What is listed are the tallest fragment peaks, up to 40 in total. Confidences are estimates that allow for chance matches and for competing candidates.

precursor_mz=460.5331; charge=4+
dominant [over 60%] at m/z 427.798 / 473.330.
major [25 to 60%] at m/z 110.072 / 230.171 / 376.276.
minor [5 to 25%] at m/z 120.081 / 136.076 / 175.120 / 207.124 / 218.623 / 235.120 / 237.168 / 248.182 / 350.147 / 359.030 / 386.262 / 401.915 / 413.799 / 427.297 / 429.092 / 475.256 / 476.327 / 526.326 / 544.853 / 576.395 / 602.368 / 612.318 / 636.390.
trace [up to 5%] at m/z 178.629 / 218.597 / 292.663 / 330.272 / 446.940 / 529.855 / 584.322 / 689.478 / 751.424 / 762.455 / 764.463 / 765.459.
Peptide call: [+229.1629]-GPLK[+229.1629]PHDYPK[+229.1629] [very high]
Modifications: a TMT 6/10/11-plex tag on the N-terminus, a TMT 6/10/11-plex tag on K4 and a TMT 6/10/11-plex tag on K10 | Elemental formula: C78[13C]12H142N17[15N]3O20 | Error: +0.5 ppm | Bonds covered: 6 of 9 | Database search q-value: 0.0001 | Source protein: Phytanoyl-CoA dioxygenase, peroxisomal (Phyh, P57093) | Position in protein: 215-224 | Organism: Rattus norvegicus | Order not shown by the fragments: G1-K4
Fragment matches: 110.07: H immonium, 136.08: Y immonium, 207.12: internal PH-CO, 230.17: tag ion, 235.12: internal PH, 237.17: y2++, 350.15: internal PHD, 376.28: y1, 401.92: b7+++, 427.80: b4++, 473.33: y2, 476.33: b5++, 544.85: b6++, 602.37: b7++, 636.39: y3, 751.42: y4

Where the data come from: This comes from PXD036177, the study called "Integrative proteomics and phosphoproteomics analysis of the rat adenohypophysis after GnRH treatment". Source species: Rattus norvegicus. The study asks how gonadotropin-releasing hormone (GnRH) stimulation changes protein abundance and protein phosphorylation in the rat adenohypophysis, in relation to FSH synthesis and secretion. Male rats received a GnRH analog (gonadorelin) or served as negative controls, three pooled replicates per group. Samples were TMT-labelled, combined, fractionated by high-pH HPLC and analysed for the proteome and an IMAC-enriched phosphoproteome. Adenohypophysis lysed in 8 M urea, reduced, alkylated, trypsin digested, TMT labelled, high-pH reverse-phase fractionated, IMAC phosphopeptide enrichment; EASY-nLC 1200 nanoLC coupled to Q Exactive HF-X, DDA, MaxQuant. Recorded for this sample: material: adenohypophysis; multiplexed conditions: negative control and GnRH (gonadorelin) treated. Proteolytic enzyme: trypsin. Which fragmentation method? HCD.